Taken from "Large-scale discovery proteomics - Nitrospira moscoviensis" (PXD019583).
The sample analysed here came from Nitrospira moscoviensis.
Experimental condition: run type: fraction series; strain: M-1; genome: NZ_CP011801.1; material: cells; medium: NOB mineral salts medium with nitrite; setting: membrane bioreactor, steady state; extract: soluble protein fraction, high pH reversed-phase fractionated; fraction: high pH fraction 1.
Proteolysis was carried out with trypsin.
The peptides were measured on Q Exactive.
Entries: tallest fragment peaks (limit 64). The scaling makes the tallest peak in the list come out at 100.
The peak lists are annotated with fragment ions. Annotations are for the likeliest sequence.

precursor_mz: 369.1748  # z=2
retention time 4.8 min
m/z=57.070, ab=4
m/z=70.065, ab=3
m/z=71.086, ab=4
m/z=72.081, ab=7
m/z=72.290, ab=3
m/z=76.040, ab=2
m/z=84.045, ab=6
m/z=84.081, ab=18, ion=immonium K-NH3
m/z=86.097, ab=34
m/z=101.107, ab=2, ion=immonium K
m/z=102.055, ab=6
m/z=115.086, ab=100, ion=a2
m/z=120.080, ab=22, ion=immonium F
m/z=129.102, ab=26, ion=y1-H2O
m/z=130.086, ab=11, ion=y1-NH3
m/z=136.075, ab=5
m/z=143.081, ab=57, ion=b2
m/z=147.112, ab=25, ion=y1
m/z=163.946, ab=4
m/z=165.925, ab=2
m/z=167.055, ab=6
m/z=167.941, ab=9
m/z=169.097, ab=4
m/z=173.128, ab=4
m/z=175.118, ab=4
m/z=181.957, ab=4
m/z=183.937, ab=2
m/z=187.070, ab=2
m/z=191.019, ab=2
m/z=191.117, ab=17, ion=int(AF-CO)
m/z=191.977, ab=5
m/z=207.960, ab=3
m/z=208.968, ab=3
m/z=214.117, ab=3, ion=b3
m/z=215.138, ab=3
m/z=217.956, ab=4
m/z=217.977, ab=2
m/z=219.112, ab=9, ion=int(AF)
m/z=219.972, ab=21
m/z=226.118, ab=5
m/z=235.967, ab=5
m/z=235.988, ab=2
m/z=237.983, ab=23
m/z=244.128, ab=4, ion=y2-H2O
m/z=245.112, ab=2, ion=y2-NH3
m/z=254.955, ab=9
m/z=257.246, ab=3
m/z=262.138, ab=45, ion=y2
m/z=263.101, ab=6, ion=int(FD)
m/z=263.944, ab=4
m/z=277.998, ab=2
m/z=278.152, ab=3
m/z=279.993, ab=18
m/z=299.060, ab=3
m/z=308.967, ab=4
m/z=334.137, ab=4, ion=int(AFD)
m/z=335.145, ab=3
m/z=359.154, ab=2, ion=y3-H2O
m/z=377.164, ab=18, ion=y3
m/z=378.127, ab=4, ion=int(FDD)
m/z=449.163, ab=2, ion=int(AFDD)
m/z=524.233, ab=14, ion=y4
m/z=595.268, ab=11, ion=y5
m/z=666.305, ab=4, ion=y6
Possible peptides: {"AAAFDDK": "99%"}
Modified residues: none
Chemical formula: C32H48N8O12
Intensity explained: 63%
Cleavages seen: 6 of 6
Protein match: Uncharacterized protein (NITMOv2_0568, A0A0K2G824)
Protein's organism: Nitrospira moscoviensis
Precursor neutral mass: 736.335 Da
Order taken from the database: none